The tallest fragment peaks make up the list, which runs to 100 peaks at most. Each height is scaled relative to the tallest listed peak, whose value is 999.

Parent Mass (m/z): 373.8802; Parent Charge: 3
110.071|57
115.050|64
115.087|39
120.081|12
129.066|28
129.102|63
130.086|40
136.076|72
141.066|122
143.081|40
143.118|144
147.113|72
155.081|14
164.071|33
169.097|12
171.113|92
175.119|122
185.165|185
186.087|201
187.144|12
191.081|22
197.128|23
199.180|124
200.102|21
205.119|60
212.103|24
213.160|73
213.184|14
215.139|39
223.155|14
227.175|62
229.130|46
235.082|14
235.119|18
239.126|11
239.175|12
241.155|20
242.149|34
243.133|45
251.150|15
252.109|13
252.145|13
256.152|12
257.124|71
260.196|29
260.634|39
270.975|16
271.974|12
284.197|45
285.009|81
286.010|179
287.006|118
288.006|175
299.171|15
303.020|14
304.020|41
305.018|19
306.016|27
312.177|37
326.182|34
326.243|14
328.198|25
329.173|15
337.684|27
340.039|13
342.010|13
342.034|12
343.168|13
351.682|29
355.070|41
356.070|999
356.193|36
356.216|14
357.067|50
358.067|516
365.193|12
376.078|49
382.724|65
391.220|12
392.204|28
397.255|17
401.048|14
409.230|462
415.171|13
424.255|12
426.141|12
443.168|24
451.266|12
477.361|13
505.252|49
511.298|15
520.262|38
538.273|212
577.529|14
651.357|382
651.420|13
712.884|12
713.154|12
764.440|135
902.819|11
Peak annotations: y1+ +R = 175.119, y2+ +H = 312.177, y3+ +P = 409.230, y3++ = 205.119, y4+ +E = 538.273, y5+ +L = 651.357, y5++ = 326.182, y6+ +I = 764.440, y6++ = 382.724, b2+ +GG = 115.050, b3+ +A = 186.087, b4+ +A = 257.124, b5+ +V = 356.193, y3-H2O+ = 391.220, y3-NH3+ = 392.204, y4-H2O+ = 520.262, y4-H2O++ = 260.634, b6-H2O+ = 451.266, a4+ = 229.130, a5+ = 328.198, internal-GAA = 200.102, internal-AAV = 242.149, internal-AVI = 284.197, internal-GAAV = 299.171, internal-VIL = 326.243, internal-ILE = 356.216, H immonium = 110.071
Sequence: GGAAVILEPHR (prob. 99%)
Modified residues: none; Elemental formula: C49H82N16O14; Calculated mass: 1118.6196 Da; Precursor mass error: -0.8 ppm; Matched intensity: 35%; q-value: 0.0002; Source protein: rRNA 2'-O-methyltransferase fibrillarin (A0A0F7SJM5); Protein positions: 85-95; Species: Phaffia rhodozyma; Observed mass: 1118.619 Da

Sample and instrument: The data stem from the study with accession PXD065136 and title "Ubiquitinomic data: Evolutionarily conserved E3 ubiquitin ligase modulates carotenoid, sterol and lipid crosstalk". Sampled organism(s): Phaffia rhodozyma. Conditions of this sample: strain: CBS 6938; material: cells; time: 12 h culture; extract: K-ε-GG ubiquitin remnant peptide enrichment. Digestion protease: trypsin. Acquisition: HCD on Q Exactive HF-X.